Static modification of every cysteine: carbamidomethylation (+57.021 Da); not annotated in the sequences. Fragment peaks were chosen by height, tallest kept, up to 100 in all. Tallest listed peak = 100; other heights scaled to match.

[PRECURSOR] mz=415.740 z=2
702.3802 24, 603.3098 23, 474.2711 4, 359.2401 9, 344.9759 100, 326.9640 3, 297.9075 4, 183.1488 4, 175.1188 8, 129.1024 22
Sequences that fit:
  KVEDLAR, 99%
Modifications: none
Elemental formula: C35H63N11O12
Theoretical neutral mass: 829.4658 Da
Explained intensity: 34%
Cleavages seen: 5 of 6
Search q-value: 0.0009
Protein's organism: Homo sapiens
Measured neutral mass: 829.465 Da
Residues the ladder does not order: L5-A6
Annotated peaks:
ion	m/z
y1	175.12
y3	359.24
y4	474.27
y5	603.31
y6	702.38

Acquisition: In terms of species, the sample is from Homo sapiens. Identification of proteins interacting with NUP153 using FLAG affinity purification from HEK293T cells expressing FLAG-tagged NUP153, followed by LC-MS/MS. A mock or FLAG control pulldown is used to distinguish specific interactors. Cleavage enzyme: trypsin. The mass spectrometer used for acquisition was Q Exactive.